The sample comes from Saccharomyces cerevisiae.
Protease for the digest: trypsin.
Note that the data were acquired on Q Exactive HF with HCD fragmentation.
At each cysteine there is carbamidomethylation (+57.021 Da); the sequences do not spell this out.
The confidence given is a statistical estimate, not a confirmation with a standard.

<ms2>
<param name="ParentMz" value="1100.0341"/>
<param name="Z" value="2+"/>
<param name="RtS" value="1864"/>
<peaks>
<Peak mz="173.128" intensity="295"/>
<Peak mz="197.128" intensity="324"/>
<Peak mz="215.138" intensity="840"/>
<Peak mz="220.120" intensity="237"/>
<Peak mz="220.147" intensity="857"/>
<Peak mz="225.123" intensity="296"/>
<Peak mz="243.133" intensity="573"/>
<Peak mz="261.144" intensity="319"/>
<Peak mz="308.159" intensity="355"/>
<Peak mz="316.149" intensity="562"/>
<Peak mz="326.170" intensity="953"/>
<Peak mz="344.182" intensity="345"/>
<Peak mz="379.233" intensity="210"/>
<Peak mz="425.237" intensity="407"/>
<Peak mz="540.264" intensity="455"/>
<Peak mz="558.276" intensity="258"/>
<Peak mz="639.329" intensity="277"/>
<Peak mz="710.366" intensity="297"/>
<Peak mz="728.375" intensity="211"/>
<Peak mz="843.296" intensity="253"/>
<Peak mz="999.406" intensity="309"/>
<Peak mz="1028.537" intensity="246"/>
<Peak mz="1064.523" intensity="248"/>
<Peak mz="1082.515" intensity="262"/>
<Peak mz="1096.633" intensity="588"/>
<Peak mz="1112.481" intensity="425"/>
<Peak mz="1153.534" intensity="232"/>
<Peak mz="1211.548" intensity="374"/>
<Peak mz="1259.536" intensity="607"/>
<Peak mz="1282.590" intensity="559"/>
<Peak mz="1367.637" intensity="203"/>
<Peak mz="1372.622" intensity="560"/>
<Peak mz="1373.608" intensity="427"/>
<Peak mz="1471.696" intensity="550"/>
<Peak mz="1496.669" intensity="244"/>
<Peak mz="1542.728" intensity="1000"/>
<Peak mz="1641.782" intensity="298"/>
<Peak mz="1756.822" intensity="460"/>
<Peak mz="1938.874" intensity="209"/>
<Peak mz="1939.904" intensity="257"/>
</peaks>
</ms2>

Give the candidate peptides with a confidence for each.
* ELTVDVAVIRPENDEEEIE (confidence 0.99)

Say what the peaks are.
261.14 (y2); 1259.54 (y10); 1372.62 (y11); 1471.70 (y12); 1542.73 (y13); 1641.78 (y14); 1756.82 (y15); 243.13 (b2); 344.18 (b3); 558.28 (b5); 728.38 (b7); 1096.63 (b10); 1939.90 (y17-NH3); 225.12 (b2-H2O); 326.17 (b3-H2O); 425.24 (b4-H2O); 540.26 (b5-H2O); 639.33 (b6-H2O); 710.37 (b7-H2O); 215.14 (a2); 316.15 (internal-TVD)